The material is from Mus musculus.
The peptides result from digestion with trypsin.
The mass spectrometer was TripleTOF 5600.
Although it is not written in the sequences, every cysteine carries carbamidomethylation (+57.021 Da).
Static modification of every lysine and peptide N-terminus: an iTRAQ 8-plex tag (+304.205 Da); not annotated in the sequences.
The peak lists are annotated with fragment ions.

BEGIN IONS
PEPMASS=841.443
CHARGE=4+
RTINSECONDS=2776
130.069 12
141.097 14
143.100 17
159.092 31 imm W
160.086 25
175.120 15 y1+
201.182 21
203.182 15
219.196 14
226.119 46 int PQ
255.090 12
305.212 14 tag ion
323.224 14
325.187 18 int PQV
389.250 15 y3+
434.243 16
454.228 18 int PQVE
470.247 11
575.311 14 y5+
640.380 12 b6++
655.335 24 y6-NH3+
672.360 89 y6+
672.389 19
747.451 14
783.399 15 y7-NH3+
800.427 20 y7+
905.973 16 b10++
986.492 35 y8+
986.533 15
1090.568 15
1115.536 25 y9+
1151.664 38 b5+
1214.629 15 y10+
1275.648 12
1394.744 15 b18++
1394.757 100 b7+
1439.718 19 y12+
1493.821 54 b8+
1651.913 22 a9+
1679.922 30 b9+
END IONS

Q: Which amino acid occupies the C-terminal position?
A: R, arginine.

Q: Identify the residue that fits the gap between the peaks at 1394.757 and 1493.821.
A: The difference is 99.064, which corresponds to valine (V), residue mass 99.068.

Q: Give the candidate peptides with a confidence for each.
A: EKLGDQDVWMLPQVEWQPGETLR
Estimated confidence: high, 99%
Also possible: none in contention